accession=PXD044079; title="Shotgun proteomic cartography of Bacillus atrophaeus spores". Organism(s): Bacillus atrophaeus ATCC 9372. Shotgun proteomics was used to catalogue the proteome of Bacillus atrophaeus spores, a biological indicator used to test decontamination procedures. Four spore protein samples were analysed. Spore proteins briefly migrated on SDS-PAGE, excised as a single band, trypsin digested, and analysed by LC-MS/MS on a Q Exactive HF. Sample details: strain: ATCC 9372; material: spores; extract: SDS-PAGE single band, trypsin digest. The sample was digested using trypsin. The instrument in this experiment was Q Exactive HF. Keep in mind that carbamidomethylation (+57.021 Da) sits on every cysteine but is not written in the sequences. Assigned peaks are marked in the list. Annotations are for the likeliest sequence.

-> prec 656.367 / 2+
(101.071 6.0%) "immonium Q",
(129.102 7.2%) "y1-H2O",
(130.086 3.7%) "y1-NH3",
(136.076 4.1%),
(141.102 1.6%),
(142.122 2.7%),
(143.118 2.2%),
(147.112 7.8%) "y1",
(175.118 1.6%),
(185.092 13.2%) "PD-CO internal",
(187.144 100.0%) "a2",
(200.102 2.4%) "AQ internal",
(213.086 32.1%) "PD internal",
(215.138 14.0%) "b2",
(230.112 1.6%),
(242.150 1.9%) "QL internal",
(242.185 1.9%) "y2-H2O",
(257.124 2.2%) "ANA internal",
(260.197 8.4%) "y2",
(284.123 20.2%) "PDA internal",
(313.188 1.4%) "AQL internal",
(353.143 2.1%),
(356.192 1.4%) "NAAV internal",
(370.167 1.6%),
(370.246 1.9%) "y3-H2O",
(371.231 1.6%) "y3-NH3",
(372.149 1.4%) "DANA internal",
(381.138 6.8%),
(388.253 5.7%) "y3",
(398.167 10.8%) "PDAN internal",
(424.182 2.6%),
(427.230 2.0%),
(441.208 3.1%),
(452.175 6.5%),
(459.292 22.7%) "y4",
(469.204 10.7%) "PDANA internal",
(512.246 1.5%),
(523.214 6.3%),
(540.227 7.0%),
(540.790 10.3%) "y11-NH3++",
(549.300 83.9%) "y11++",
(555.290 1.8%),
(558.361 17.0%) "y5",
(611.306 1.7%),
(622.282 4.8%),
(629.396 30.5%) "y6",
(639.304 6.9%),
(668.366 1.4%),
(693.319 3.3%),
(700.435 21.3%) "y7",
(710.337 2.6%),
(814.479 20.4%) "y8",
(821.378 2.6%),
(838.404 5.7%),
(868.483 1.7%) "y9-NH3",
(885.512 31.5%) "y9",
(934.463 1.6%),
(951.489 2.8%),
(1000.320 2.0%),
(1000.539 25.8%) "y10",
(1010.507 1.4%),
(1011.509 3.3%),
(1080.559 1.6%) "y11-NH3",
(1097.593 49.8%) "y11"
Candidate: TIPDANAAVAQLK
Conf.: confident, 99%
Formula: C57H98N16O19; Monoisotopic mass: 1310.7194 Da; Share of listed intensity explained: 86%; Backbone bonds with an ion: 11 of 12; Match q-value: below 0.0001; Source protein: AppA (BATR1942_03325, A0ABM5LVI0); Position in protein: 243-255; Organism: Bacillus atrophaeus; Precursor neutral mass: 1310.719 Da